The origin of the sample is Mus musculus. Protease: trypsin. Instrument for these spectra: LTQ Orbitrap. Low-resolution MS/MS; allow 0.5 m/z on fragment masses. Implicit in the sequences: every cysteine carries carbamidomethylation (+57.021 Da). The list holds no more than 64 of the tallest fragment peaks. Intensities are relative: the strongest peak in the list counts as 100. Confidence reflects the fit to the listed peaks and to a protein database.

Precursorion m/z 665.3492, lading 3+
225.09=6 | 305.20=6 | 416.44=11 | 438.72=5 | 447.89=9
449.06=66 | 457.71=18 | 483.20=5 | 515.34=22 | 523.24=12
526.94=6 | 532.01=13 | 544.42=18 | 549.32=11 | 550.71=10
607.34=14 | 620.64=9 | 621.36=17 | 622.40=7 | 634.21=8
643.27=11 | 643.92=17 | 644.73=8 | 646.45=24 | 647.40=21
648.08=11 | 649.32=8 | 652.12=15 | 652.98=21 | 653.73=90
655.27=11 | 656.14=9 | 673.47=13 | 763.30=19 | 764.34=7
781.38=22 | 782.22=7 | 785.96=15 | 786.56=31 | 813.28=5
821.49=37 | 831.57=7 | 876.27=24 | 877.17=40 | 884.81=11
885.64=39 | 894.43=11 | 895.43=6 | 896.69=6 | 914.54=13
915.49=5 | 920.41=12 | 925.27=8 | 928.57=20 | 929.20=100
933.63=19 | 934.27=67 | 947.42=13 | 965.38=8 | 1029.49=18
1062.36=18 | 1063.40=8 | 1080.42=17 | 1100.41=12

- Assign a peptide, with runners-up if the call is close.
  HSQAVEELADQLEQTK(+6)R(+6)
Probability correct: 0.99

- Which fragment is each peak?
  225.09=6 b2 | 305.20=6 ? | 416.44=11 y3 | 438.72=5 b8-H2O^2+ | 447.89=9 b8^2+
449.06=66 ? | 457.71=18 ? | 483.20=5 b9^2+ | 515.34=22 y8^2+ | 523.24=12 b5
526.94=6 ? | 532.01=13 b10-H2O^2+ | 544.42=18 y4 | 549.32=11 ? | 550.71=10 y9^2+
607.34=14 y10^2+ | 620.64=9 ? | 621.36=17 ? | 622.40=7 ? | 634.21=8 ?
643.27=11 ? | 643.92=17 ? | 644.73=8 ? | 646.45=24 ? | 647.40=21 ?
648.08=11 ? | 649.32=8 ? | 652.12=15 ? | 652.98=21 ? | 653.73=90 ?
655.27=11 ? | 656.14=9 ? | 673.47=13 y5 | 763.30=19 b7-H2O | 764.34=7 ?
781.38=22 b7 | 782.22=7 b7 isotope | 785.96=15 y13^2+ | 786.56=31 y6 | 813.28=5 ?
821.49=37 y14^2+ | 831.57=7 b15-H2O^2+ | 876.27=24 ? | 877.17=40 ? | 884.81=11 ?
885.64=39 y15^2+ | 894.43=11 b8 | 895.43=6 b8 isotope | 896.69=6 y7-H2O | 914.54=13 y7
915.49=5 y7 isotope | 920.41=12 ? | 925.27=8 ? | 928.57=20 ? | 929.20=100 y16^2+
933.63=19 ? | 934.27=67 ? | 947.42=13 ? | 965.38=8 b9 | 1029.49=18 y8
1062.36=18 ? | 1063.40=8 ? | 1080.42=17 b10 | 1100.41=12 ?

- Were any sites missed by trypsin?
  Count: 0.

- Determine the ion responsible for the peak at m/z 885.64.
  The signal at m/z 885.64 is annotated y15^2+: the last 15 residues (QAVEELADQLEQTKR), charge 2+.